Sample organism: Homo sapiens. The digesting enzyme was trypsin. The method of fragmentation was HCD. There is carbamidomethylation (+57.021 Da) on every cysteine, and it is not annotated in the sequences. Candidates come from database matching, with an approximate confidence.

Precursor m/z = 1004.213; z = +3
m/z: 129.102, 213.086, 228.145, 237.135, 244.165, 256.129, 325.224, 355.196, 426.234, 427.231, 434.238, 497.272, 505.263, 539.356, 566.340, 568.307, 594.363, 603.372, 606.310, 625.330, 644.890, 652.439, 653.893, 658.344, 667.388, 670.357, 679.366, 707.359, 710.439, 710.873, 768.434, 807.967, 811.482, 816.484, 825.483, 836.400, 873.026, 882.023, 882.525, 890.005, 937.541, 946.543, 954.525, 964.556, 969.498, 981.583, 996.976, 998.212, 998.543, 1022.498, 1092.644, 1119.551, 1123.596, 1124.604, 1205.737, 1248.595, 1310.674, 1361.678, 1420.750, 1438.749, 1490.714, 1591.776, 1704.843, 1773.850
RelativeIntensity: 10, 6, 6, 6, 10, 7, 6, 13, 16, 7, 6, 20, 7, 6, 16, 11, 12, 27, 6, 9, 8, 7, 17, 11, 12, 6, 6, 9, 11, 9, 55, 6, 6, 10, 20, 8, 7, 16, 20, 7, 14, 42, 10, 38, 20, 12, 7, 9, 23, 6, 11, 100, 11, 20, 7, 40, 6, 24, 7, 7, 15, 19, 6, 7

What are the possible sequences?
RAPQITTPVKITLTEIEPSVETTTQEK (prob. 0.99)

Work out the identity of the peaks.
[(505.263, "y4"), (606.310, "y5"), (707.359, "y6"), (836.400, "y7"), (1022.498, "y9"), (1119.551, "y10"), (1248.595, "y11"), (1361.678, "y12"), (1490.714, "y13"), (1591.776, "y14"), (1704.843, "y15"), (228.145, "b2"), (566.340, "b5"), (667.388, "b6"), (768.434, "b7"), (964.556, "b9"), (1092.644, "b10"), (1205.737, "b11"), (603.372, "b11²⁺"), (653.893, "b12²⁺"), (710.439, "b13²⁺"), (825.483, "b15²⁺"), (882.023, "b16²⁺"), (946.543, "b17²⁺"), (129.102, "y1-H2O"), (594.363, "b11-H2O²⁺"), (644.890, "b12-H2O²⁺"), (816.484, "b15-H2O²⁺"), (873.026, "b16-H2O²⁺"), (937.541, "b17-H2O²⁺"), (998.212, "parent-H2O³⁺"), (998.543, "parent-NH3³⁺"), (325.224, "int(PVK)"), (539.356, "int(PVKIT)"), (652.439, "int(PVKITL)"), (882.525, "b16²⁺ iso1")]

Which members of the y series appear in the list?
y4, y5, y6, y7, y9, y10, y11, y12, y13, y14 and y15.